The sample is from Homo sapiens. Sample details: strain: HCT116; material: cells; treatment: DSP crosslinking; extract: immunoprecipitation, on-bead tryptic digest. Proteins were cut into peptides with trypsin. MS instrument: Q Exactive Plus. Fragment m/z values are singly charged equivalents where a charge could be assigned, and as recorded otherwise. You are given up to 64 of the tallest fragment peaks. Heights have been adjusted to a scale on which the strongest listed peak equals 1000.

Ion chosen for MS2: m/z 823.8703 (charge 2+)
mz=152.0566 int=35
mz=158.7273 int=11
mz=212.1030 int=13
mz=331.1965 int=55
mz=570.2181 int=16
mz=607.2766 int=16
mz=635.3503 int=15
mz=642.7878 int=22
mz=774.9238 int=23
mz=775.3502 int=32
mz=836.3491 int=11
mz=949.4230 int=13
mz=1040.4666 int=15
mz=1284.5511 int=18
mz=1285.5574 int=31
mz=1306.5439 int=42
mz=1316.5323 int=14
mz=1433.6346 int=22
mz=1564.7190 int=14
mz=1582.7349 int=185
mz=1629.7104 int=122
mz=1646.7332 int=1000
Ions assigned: 331.20 is y3; 607.28 is y5; 836.35 is y7; 949.42 is y8; 775.35 is y13 2+; 212.10 is b2; 570.22 is b5; 1040.47 is b9; 1316.53 is b11; 1646.73 is precursor
First choice: PNENDKLNDM(+15.99)EPSK - fairly confident, 90%
Mods: oxidation on M10
Chemical formula: C66H107N19O28S
Precursor error: +0.4 ppm
Matched intensity: 69%
Backbone bonds with an ion: 7 of 13
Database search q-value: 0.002
From protein: Vesicle-associated membrane protein-associated protein A (VAPA, Q9P0L0)
Organism: Homo sapiens
Neutral mass: 1645.726 Da
Cleavage: one end was not made by the enzyme
Stretches of unproven order: E3-D5, N8-D9, M10-E11, P12-K14